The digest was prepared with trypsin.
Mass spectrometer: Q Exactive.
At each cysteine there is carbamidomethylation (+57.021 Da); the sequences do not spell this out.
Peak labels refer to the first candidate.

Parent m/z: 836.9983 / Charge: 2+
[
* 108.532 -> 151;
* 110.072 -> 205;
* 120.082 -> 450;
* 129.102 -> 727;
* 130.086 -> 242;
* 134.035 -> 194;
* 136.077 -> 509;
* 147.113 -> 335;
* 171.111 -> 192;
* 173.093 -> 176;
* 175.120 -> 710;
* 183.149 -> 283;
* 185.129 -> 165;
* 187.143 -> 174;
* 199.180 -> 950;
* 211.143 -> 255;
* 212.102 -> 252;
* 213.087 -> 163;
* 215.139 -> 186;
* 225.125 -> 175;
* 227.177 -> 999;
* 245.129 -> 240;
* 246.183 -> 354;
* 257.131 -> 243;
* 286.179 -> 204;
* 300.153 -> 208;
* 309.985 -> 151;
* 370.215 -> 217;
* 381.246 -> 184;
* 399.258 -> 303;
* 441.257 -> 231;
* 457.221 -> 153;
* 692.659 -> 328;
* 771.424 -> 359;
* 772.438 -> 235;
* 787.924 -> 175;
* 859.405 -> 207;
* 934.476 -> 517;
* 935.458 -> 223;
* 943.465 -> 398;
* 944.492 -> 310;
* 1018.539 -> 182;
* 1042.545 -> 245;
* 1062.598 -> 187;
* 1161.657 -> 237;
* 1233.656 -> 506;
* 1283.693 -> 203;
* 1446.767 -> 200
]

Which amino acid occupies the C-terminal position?
K, that is, lysine.

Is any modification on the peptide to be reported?
Modifications to report: none.

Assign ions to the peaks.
{"y1": 147.113, "y2": 246.183, "y8": 934.476, "y9": 1062.598, "y10": 1161.657, "b2": 227.177, "b4": 399.258, "y1-18": 129.102, "y1-17": 130.086, "b4-18": 381.246, "a2": 199.180, "int(ITA)": 286.179, "imm. F": 120.082}

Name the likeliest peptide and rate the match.
LITAIVKPFTLDDVK - 99%

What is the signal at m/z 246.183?
m/z 246.183 is identified as y2, representing the last 2 residues (VK), charge 1+.

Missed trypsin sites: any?
None present.

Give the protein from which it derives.
Nitrogen regulatory protein P-II (glnB, P9WN31), residues 3 to 17.